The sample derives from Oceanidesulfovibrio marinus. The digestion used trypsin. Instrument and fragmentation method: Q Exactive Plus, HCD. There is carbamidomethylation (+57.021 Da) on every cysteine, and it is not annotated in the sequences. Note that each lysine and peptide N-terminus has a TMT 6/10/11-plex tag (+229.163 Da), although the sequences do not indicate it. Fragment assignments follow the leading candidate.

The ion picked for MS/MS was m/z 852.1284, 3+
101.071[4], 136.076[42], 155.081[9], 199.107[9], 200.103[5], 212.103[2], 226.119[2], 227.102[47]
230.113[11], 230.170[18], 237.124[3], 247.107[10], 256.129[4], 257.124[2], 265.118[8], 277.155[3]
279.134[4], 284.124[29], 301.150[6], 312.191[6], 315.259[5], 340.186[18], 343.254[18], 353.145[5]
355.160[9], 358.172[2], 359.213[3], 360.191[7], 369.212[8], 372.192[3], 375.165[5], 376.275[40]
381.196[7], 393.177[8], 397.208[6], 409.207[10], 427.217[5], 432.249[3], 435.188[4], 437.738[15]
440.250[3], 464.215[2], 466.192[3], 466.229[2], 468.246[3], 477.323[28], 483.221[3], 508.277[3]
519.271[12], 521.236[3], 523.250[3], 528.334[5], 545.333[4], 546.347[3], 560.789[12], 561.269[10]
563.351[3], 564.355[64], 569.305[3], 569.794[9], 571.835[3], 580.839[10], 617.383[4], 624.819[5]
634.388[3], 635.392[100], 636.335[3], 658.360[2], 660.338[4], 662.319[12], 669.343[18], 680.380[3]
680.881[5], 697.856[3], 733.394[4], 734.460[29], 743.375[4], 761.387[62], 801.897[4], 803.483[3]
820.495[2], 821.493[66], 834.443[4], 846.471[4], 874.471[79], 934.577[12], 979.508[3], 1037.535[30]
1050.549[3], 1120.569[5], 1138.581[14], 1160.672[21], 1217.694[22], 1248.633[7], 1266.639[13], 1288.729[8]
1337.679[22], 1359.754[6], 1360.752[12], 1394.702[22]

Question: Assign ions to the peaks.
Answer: 376.275 is y1, 477.323 is y2, 564.355 is y3, 635.392 is y4, 734.460 is y5, 821.493 is y6, 934.577 is y7, 1160.672 is y9, 580.839 is y9^2, 1217.694 is y10, 1288.729 is y11, 359.213 is b1, 561.269 is b3, 662.319 is b4, 761.387 is b5, 874.471 is b6, 1037.535 is b7, 1138.581 is b8, 1266.639 is b9, 1337.679 is b10, 1394.702 is b11, 546.347 is y3-H2O, 617.383 is y4-H2O, 803.483 is y6-H2O, 571.835 is y9-H2O^2, 743.375 is b5-H2O, 1120.569 is b8-H2O, 1248.633 is b9-H2O, 733.394 is a5, 846.471 is a6, 155.081 is int. GP, 199.107 is int. PE-CO, 200.103 is int. QA, 212.103 is int. TQ-H2O, 226.119 is int. AGP, 227.102 is int. PE, 230.113 is int. TQ, 237.124 is int. YT-CO, 247.107 is int. YT-H2O, 257.124 is int. QAG, 265.118 is int. YT, 277.155 is int. IY, 284.124 is int. GPE, 301.150 is int. TQA, 340.186 is int. PEI, 355.160 is int. AGPE, 358.172 is int. TQAG, 375.165 is int. YTQ-H2O, 393.177 is int. YTQ, 397.208 is int. GPEI, 427.217 is int. PEIS, 464.215 is int. YTQA, 101.071 is imm(Q), 136.076 is imm(Y), 230.170 is tag ion

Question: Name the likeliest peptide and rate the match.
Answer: ESDTVIYTQAGPEISVASTK [0.99]

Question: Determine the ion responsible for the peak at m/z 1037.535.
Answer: m/z 1037.535 corresponds to b7, i.e. the first 7 residues (ESDTVIY), charge 1+.

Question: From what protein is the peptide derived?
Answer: Glutamine--fructose-6-phosphate aminotransferase [isomerizing] (glmS, A0ABX6NHY8), residues 392 to 411.